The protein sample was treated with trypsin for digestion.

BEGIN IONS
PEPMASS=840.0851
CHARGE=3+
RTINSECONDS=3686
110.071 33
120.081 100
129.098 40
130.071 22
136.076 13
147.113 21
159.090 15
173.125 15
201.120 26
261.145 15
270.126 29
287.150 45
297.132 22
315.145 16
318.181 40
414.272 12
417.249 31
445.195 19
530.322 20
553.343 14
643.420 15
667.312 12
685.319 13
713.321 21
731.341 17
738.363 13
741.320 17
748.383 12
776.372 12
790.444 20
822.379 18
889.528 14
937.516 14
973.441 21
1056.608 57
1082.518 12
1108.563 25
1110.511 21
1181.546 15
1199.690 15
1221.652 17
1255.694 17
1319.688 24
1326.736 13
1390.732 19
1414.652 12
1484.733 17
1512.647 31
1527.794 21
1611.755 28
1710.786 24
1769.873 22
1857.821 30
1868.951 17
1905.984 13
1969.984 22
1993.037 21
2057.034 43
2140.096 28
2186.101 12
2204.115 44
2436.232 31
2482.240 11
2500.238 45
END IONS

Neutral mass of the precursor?
In daltons, 2517.233, from (m/z − 1.00728) × 3.

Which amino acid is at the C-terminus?
Lysine, written K.

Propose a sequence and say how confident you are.
* QWFSTVNQHASEDVVM(ox)LLVGNK (very strong, 99%)

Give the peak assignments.
| m/z | ion |
|---|---|
| 110.071 | imm(H) |
| 120.081 | imm(F) |
| 147.113 | y1 |
| 159.090 | imm(W) |
| 287.150 | a2 |
| 297.132 | b2-H2O |
| 315.145 | b2 |
| 318.181 | y3 |
| 417.249 | y4 |
| 445.195 | b3-NH3 |
| 530.322 | y5 |
| 643.420 | y6 |
| 731.341 | b6-H2O |
| 790.444 | y7 |
| 889.528 | y8 |
| 973.441 | b8-H2O |
| 1110.511 | b9-H2O |
| 1181.546 | b10-H2O |
| 1255.694 | y12-CH4SO |
| 1319.688 | y12 |
| 1326.736 | y13-CH4SO |
| 1390.732 | y13 |
| 1512.647 | b13-H2O |
| 1527.794 | y14 |
| 1710.786 | b15-H2O |
| 1769.873 | y16 |
| 1857.821 | b16-H2O |
| 1868.951 | y17 |
| 1969.984 | y18 |
| 1993.037 | y19-CH4SO |
| 2057.034 | y19 |
| 2140.096 | y20-CH4SO |
| 2186.101 | y20-H2O |
| 2204.115 | y20 |

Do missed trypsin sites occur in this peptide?
There are none.

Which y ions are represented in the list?
y1, y3, y4, y5, y6, y7, y8, y12, y13, y14, y16, y17, y18, y19 and y20.

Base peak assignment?
At m/z 120.081 the ion is imm(F), which denotes the immonium ion of phenylalanine.

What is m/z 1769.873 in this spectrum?
The peak at m/z 1769.873 is the ion y16, which here means the last 16 residues (NQHASEDVVMLLVGNK), charge 1+.